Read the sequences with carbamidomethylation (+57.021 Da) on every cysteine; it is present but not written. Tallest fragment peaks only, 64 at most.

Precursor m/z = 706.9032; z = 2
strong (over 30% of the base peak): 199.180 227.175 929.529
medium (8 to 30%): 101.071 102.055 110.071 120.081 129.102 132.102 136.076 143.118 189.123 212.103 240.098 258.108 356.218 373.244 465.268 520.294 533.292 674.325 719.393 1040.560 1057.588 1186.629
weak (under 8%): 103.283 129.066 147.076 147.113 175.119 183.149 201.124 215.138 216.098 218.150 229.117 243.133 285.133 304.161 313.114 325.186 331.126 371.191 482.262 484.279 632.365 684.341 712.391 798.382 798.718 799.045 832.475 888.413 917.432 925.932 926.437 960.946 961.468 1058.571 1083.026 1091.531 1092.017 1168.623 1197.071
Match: ILEQPISVSIDAK (0.99)
Mods: none
Monoisotopic mass: 1411.7922 Da
Precursor error: -0.3 ppm
Bond coverage: 9 of 12
Cleavage: one end was not made by the enzyme
Residues the ladder does not order: S9-D11
Identified fragments:
101.071	immonium Q
102.055	immonium E
129.102	y1-H2O
147.113	y1
199.180	a2
201.124	y2-NH3
215.138	internal LE-CO
218.150	y2
227.175	b2
229.117	internal ID
240.098	internal EQ-H2O
243.133	internal LE
258.108	internal EQ
356.218	b3
371.191	internal LEQ
465.268	y9²⁺
484.279	b4
520.294	y10-H2O²⁺
533.292	y5
632.365	y6
719.393	y7
832.475	y8
929.529	y9
1040.560	y10-NH3
1057.588	y10
1168.623	y11-H2O
1186.629	y11

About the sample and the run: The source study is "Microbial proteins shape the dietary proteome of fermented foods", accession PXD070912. Experimental condition: material: tempeh; extract: SDS lysate, S-Trap tryptic peptides. Proteolysis: trypsin. Tandem mass spectra were obtained on Orbitrap Exploris 480 by means of HCD fragmentation.